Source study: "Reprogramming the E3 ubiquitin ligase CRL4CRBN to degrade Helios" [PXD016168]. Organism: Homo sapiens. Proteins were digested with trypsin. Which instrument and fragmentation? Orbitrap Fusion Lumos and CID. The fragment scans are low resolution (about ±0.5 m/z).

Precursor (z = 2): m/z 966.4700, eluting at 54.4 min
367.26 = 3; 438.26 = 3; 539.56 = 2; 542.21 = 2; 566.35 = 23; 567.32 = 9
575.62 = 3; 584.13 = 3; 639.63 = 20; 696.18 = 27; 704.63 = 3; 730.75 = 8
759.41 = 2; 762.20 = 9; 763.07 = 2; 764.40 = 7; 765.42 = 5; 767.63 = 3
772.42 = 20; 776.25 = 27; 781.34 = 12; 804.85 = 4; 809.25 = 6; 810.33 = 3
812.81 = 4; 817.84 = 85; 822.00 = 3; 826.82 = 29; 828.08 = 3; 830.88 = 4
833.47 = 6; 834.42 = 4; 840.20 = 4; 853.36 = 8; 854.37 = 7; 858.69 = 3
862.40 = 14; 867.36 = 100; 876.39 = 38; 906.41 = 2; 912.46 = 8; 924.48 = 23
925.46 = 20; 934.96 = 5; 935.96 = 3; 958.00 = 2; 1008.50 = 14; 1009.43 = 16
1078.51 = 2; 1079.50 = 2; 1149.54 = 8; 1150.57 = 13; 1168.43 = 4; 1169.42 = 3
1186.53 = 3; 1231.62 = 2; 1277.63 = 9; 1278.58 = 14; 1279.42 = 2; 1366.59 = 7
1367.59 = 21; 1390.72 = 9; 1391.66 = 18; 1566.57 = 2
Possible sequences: {"[TMT6plex]-HAQPTC[Carbamidomethyl]PGAQLC[Carbamidomethyl]TVY": 0.99}
Theoretical neutral mass: 1930.9232 Da
Source protein: Fatty acid synthase (FASN, P49327)
Measured neutral mass: 1930.925 Da
Residues whose order the peaks leave open: P4-T5, P7-G8, C12-V14
Peak labels: y4 = 542.21; y9 = 1008.50; y10 +C[Carbamidomethyl] = 1168.43; y12 +PT = 1366.59; b1 +[TMT6plex]-H = 367.26; b2 +A = 438.26; b3 +Q = 566.35; b5 +PT = 764.40; b6 +C[Carbamidomethyl] = 924.48; b8 +PG = 1078.51; b9 +A = 1149.54; b10 +Q = 1277.63; b10^2 = 639.63; b11 +L = 1390.72; b14^2 +C[Carbamidomethyl]TV = 876.39; y10-18 = 1150.57; b6-18 = 906.41; b3 iso1 = 567.32